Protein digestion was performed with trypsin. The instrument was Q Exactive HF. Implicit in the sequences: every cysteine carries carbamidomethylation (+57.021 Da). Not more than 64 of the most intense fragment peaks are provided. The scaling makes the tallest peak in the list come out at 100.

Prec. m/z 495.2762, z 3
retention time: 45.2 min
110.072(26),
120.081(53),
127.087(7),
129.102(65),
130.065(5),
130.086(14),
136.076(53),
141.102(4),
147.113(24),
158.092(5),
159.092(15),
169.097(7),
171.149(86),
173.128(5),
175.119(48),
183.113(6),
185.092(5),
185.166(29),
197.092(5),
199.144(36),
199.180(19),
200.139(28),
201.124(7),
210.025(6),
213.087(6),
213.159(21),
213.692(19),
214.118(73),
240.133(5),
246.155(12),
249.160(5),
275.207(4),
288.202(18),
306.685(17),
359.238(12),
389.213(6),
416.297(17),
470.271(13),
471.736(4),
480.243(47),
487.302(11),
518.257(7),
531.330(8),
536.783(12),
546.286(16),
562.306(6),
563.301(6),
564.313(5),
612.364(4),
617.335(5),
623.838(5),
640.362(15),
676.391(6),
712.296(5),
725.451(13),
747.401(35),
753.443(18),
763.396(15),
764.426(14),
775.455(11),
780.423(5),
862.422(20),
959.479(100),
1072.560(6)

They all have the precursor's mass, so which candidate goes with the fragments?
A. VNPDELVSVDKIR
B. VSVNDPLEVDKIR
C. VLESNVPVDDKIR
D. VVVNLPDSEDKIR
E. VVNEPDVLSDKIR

Option D.

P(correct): 99%
What each peak is:
mz,ion
158.092,y1-17
171.149,a2
175.119,y1
199.144,b2
200.139,y3-17^2
288.202,y2
416.297,y3
471.736,y8-17^2
480.243,y8^2
531.330,y4
536.783,y9^2
747.401,y6
862.422,y7
959.479,y8
1072.560,y9